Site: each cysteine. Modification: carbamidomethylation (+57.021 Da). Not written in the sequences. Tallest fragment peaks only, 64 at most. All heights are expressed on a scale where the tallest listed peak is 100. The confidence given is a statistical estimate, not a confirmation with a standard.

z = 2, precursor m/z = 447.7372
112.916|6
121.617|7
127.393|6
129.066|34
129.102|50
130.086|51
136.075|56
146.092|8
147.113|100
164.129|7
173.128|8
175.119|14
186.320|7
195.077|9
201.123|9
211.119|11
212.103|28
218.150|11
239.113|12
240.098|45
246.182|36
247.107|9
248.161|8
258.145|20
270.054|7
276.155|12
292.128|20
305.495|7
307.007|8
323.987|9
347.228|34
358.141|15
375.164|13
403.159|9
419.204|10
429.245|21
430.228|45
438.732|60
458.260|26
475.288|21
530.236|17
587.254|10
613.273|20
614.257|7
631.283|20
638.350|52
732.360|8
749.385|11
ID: QQYQTVK 0.99
Monoisotopic mass: 893.4607 Da; Precursor error: -0.9 ppm; Matched intensity: 63%; Backbone bonds with an ion: 5 of 6; Neutral mass: 893.460 Da; Stretches of unproven order: none
Assignments:
112.916|6 (?)
121.617|7 (?)
127.393|6 (?)
129.066|34 (?)
129.102|50 (y1-H2O)
130.086|51 (y1-NH3)
136.075|56 (Y immonium)
146.092|8 (?)
147.113|100 (y1)
164.129|7 (?)
173.128|8 (internal TV-CO)
175.119|14 (?)
186.320|7 (?)
195.077|9 (?)
201.123|9 (internal TV)
211.119|11 (?)
212.103|28 (?)
218.150|11 (?)
239.113|12 (b2-H2O)
240.098|45 (b2-NH3)
246.182|36 (y2)
247.107|9 (?)
248.161|8 (?)
258.145|20 (?)
270.054|7 (?)
276.155|12 (?)
292.128|20 (internal QY)
305.495|7 (?)
307.007|8 (?)
323.987|9 (?)
347.228|34 (y3)
358.141|15 (?)
375.164|13 (?)
403.159|9 (b3-NH3)
419.204|10 (?)
429.245|21 (?)
430.228|45 (?)
438.732|60 (parent-H2O++)
458.260|26 (y4-NH3)
475.288|21 (y4)
530.236|17 (b4-H2O)
587.254|10 (?)
613.273|20 (?)
614.257|7 (?)
631.283|20 (b5-H2O)
638.350|52 (y5)
732.360|8 (?)
749.385|11 (y6-NH3)

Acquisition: Sample details: organism: Brassica napus; material: rapeseed protein isolate; extract: alkaline extraction, acid precipitation, soluble at pH 7.2, ultrafiltration 3 kDa. Digestion of the proteins employed trypsin. The instrument in this experiment was Orbitrap Exploris 480; ions were fragmented by HCD.